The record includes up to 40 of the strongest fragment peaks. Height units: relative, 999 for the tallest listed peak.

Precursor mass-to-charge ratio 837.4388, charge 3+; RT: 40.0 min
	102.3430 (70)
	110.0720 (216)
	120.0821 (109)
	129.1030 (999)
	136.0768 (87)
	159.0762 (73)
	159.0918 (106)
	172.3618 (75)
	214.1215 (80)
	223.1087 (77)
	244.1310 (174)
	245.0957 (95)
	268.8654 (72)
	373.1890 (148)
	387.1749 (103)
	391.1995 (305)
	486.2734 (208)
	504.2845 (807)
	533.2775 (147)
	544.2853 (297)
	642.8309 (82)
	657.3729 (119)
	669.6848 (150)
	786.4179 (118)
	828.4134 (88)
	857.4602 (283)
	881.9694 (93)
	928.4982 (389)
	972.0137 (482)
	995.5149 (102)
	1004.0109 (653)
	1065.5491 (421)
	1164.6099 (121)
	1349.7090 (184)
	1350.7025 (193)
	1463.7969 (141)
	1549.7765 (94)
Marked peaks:
y5: 544.2853
y6 +L: 657.3729
y7 +E: 786.4179
y8 +A: 857.4602
y9 +A: 928.4982
y10 +H: 1065.5491
y10(2+): 533.2775
y11 +V: 1164.6099
y13 +GQ: 1349.7090
y18(2+): 881.9694
y20(2+) +PM[Oxidation]: 1004.0109
b3 +FDK: 391.1995
b4 +I: 504.2845
y20-64(2+): 972.0137
b2-18: 245.0957
b3-18: 373.1890
b4-18: 486.2734
b4-17(2+): 244.1310
int AS: 159.0762
int AAA: 214.1215
int PM[Oxidation]AA: 387.1749
immonium H: 110.0720
immonium F: 120.0821
y13 isotope: 1350.7025
Rank 1: FDKIPM[Oxidation]AAASIGQVHAAELPSGQR (high, 90%)
Chemical formula: C109H176N32O34S
Mass error: +7.9 ppm

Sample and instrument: Source species: Saccharomyces cerevisiae. Sample details: material: mitochondria; genotype: wild type; method: Orbitrap Exploris 480, DDA positive mode. The digest was prepared with trypsin. MS2 fragmentation method: HCD.